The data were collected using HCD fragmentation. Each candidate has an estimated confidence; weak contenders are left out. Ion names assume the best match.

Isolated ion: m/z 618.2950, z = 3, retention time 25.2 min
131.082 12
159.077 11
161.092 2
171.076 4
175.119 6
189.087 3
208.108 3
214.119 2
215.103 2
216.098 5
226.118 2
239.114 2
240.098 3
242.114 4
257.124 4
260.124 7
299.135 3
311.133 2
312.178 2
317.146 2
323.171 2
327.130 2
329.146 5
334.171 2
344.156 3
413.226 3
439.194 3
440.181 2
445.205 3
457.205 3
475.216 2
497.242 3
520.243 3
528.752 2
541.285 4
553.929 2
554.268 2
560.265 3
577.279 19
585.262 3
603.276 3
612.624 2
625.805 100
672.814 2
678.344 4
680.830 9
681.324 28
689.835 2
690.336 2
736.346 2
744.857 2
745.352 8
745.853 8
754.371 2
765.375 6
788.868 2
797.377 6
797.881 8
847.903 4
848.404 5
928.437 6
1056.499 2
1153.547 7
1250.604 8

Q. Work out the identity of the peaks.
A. 175.12: y1 +R, 312.18: y2 +H, 413.23: y3 +T, 541.29: y4 +Q, 678.34: y5 +H, 765.38: y6 +S, 928.44: y7 +Y, 1056.50: y8 +Q, 528.75: y8^2+, 1153.55: y9 +P, 577.28: y9^2+, 1250.60: y10 +P, 625.81: y10^2+, 689.84: y11^2+ +Q, 847.90: y14^2+ +TSQ, 159.08: b2 +SA, 260.12: b3 +T, 475.22: b5 +SQ, 603.28: b6 +Q, 797.38: b8 +PP, 520.24: y8-17^2+, 680.83: y11-18^2+, 681.32: y11-17^2+, 744.86: y12-18^2+, 745.35: y12-17^2+, 788.87: y13-17^2+, 242.11: b3-18, 329.15: b4-18, 457.21: b5-18, 585.26: b6-18, 131.08: a2, 612.62: parent-17^3+, 161.09: int. TS-28, 171.08: int. TS-18, 189.09: int. TS, 216.10: int. SQ, 226.12: int. QP, 239.11: int. TH, 257.12: int. QQ, 299.14: int. TSQ-18, 317.15: int. TSQ, 323.17: int. QPP, 344.16: int. SQQ, 445.21: int. TSQQ, 690.34: y11^2+ 13C, 745.85: y12-17^2+ 13C, 848.40: y14^2+ 13C

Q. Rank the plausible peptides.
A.
- SATSQQPPQYSHQTHR 0.99

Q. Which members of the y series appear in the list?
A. y1, y2, y3, y4, y5, y6, y7, y8, y9, y10, y11 and y14.

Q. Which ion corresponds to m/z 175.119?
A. m/z 175.119 is y1: the last residue (R), charge 1+.

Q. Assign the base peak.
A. The peak at m/z 625.805 is the ion y10^2+, which here means the last 10 residues (PPQYSHQTHR), charge 2+.

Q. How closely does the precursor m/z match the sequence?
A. Since the calculated m/z is 618.2944, the error works out to +1.1 ppm.